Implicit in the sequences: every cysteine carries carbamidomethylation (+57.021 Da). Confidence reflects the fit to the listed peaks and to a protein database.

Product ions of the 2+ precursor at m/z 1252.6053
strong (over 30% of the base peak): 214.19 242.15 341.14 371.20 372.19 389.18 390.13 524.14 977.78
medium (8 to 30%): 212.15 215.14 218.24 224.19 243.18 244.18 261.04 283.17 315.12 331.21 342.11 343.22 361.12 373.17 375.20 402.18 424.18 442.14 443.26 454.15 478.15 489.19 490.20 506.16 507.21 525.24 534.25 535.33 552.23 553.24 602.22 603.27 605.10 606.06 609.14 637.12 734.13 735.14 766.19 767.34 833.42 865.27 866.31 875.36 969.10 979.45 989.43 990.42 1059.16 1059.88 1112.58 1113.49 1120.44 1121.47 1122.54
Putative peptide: QIFYPNETYEVMEEEISALAK
How sure: 99%
Molecular formula: C113H170N24O38S; Monoisotopic mass: 2503.1829 Da; Share of listed intensity explained: 40%; Bond coverage: 10 of 20; From protein: Putative sugar kinase YoaC (yoaC, O34861); Location: 307-327; Taxon: Bacillus subtilis; Precursor neutral mass: 2503.196 Da
Peak assignments: 214.19 = a2 | 218.24 = y2 | 242.15 = b2 | 331.21 = y3 | 361.12 = a3 | 371.20 = b3-H2O | 372.19 = b3-NH3 | 373.17 = b3-NH3 M+1 | 389.18 = b3 | 402.18 = y4 | 489.19 = y5 | 534.25 = b4-H2O | 552.23 = b4 | 602.22 = y6 | 875.36 = b7-NH3 | 989.43 = y9 | 1120.44 = y10

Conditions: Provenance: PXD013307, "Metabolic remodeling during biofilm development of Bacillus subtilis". The sample derives from Bacillus subtilis subsp. subtilis NCIB 3610 = ATCC 6051 = DSM 10. Recorded for this sample: strain: NCIB 3610; material: pellicle biofilm cells; time: 28 h. The proteins underwent trypsin digestion. Fragmentation = HCD. Fragment m/z values are accurate only to about 0.5.